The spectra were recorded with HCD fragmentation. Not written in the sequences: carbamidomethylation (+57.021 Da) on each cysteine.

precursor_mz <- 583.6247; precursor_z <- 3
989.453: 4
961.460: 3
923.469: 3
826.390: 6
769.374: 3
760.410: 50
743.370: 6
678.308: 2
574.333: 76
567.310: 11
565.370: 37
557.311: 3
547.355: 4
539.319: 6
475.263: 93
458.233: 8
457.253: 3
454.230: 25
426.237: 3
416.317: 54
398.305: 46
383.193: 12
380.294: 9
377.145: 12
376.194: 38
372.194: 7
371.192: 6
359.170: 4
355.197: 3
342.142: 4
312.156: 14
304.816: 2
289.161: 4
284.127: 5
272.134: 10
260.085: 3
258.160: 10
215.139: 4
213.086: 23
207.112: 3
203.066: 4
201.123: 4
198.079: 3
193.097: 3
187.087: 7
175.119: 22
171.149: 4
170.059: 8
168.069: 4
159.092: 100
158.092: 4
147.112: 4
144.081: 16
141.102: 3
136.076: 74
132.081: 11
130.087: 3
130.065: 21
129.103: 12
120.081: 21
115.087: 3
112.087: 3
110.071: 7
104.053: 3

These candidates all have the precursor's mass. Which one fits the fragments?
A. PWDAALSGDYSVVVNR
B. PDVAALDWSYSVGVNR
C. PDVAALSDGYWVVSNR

It's C: PDVAALSDGYWVVSNR. Series b and y, matched ions: 2 for A, 7 for B and 15 for C.

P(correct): 0.99
Ion assignments: 112.087 = immonium R-NH3; 136.076 = immonium Y; 158.092 = y1-NH3; 159.092 = immonium W; 175.119 = y1; 201.123 = internal LS; 203.066 = internal SD; 213.086 = b2; 272.134 = y2-NH3; 289.161 = y2; 312.156 = b3; 355.197 = a4; 359.170 = y3-NH3; 372.194 = y6-NH3 2+; 376.194 = y3; 383.193 = b4; 426.237 = a5; 454.230 = b5; 457.253 = y4-H2O; 458.233 = y4-NH3; 475.263 = y4; 539.319 = a6; 557.311 = y5-NH3; 567.310 = b6; 574.333 = y5; 760.410 = y6; 769.374 = b8; 826.390 = b9; 923.469 = y7; 961.460 = a10; 989.453 = b10